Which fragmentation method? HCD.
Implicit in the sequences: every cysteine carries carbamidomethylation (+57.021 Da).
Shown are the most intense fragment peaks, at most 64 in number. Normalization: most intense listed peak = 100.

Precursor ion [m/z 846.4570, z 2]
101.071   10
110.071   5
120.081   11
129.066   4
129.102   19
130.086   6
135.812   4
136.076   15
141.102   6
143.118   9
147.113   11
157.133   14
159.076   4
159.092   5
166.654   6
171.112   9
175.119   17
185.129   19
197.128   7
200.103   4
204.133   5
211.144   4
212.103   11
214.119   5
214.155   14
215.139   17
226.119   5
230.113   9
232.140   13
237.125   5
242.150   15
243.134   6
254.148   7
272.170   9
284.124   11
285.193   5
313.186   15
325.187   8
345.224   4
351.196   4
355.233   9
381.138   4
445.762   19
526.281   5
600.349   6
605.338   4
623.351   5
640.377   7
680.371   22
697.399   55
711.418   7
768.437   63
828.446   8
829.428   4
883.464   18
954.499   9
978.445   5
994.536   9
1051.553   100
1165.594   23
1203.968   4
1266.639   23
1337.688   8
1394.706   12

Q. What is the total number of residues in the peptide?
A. 18 amino acid residues.

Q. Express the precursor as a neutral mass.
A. Take the m/z, subtract 1.00728, multiply what remains by 2, and you get 1690.899 Da.

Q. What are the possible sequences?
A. ALIGATNPADAPPGTIRG
Reliability: 0.99

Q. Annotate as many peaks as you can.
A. {"y11": 1051.55, "y8": 768.44, "y7": 697.40, "y12": 1165.59, "y13": 1266.64, "y7-NH3": 680.37, "b2": 185.13, "y9": 883.46, "internal TI": 215.14, "internal IGA": 242.15, "a2": 157.13, "y2": 232.14, "y15": 1394.71, "internal NP": 212.10, "internal PAD": 284.12, "internal GA-CO": 101.07, "y10": 954.50, "internal GAT": 230.11, "internal IG": 171.11, "internal IG-CO": 143.12, "b4": 355.23, "y14": 1337.69, "internal TI-H2O": 197.13, "y6": 600.35, "y11++": 526.28, "b7-H2O": 623.35, "internal GT": 159.08, "y3": 345.22, "internal GA": 129.07}

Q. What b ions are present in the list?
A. b2 and b4.